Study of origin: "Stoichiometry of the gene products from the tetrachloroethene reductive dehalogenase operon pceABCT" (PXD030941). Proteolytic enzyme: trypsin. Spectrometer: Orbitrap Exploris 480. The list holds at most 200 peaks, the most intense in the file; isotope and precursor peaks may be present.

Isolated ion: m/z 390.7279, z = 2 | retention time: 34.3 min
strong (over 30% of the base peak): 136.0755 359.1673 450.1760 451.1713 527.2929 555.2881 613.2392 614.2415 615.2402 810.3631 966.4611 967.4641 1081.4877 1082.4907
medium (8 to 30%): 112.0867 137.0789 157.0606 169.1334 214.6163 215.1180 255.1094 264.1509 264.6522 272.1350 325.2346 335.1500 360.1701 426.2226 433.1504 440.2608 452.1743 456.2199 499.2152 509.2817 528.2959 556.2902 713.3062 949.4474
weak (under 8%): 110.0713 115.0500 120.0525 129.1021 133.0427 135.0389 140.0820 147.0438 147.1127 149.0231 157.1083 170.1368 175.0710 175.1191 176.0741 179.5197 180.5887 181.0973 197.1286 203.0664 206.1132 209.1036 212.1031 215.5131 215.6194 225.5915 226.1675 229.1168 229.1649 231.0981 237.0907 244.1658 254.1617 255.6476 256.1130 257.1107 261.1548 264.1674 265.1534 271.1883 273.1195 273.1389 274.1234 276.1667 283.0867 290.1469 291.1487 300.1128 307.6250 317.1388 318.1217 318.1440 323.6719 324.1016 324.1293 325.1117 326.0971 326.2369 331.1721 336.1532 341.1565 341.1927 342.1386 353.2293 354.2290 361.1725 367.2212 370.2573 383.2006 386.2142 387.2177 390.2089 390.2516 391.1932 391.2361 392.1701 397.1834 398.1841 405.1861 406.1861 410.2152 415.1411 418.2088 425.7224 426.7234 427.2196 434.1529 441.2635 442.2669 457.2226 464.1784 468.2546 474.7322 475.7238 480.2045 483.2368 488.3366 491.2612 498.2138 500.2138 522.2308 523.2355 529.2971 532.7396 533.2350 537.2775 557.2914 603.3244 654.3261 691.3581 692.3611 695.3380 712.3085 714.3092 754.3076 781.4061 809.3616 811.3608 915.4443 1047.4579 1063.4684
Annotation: no assignments
Top candidate: unknown
Neutral mass: 779.441 Da